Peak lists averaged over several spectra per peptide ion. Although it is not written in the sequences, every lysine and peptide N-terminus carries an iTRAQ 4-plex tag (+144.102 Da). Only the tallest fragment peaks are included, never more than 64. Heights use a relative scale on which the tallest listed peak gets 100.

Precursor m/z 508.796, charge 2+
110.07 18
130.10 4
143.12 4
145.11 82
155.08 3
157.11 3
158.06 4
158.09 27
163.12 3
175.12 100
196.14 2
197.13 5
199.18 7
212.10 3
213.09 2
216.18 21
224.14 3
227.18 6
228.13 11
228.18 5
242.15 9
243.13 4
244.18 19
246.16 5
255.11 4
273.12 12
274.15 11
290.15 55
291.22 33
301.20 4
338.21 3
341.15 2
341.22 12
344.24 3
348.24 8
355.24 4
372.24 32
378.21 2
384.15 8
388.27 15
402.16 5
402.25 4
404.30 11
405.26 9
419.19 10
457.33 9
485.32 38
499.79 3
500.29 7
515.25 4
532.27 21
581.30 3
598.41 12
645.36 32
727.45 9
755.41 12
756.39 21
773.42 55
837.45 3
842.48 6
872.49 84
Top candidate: VQLIEDR - 0.99
Molecular formula: C41[13C]3H77N12[15N]O14
Monoisotopic mass: 1015.5784 Da
Explained intensity: 69%
Backbone bonds with an ion: 6 of 6
Order not shown by the fragments: none
Fragment assignments:
110.07 18 unassigned
130.10 4 unassigned
143.12 4 unassigned
145.11 82 intact tag
155.08 3 unassigned
157.11 3 y1-H2O
158.06 4 unassigned
158.09 27 y1-NH3
163.12 3 unassigned
175.12 100 y1
196.14 2 unassigned
197.13 5 unassigned
199.18 7 internal-LI-CO
212.10 3 unassigned
213.09 2 unassigned
216.18 21 a1
224.14 3 unassigned
227.18 6 internal-LI
228.13 11 unassigned
228.18 5 unassigned
242.15 9 internal-QL
243.13 4 internal-IE
244.18 19 b1
246.16 5 unassigned
255.11 4 unassigned
273.12 12 y2-NH3
274.15 11 unassigned
290.15 55 y2
291.22 33 unassigned
301.20 4 unassigned
338.21 3 unassigned
341.15 2 unassigned
341.22 12 unassigned
344.24 3 a2
348.24 8 unassigned
355.24 4 internal-QLI
372.24 32 b2
378.21 2 y6-H2O++
384.15 8 unassigned
388.27 15 unassigned
402.16 5 y3-NH3
402.25 4 unassigned
404.30 11 unassigned
405.26 9 unassigned
419.19 10 y3
457.33 9 a3
485.32 38 b3
499.79 3 precursor-H2O++
500.29 7 precursor-NH3++
515.25 4 y4-NH3
532.27 21 y4
581.30 3 unassigned
598.41 12 b4
645.36 32 y5
727.45 9 b5
755.41 12 y6-H2O
756.39 21 y6-NH3
773.42 55 y6
837.45 3 unassigned
842.48 6 b6
872.49 84 unassigned

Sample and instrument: The sample under study is from Plasmodium falciparum. Peptides were fragmented with HCD.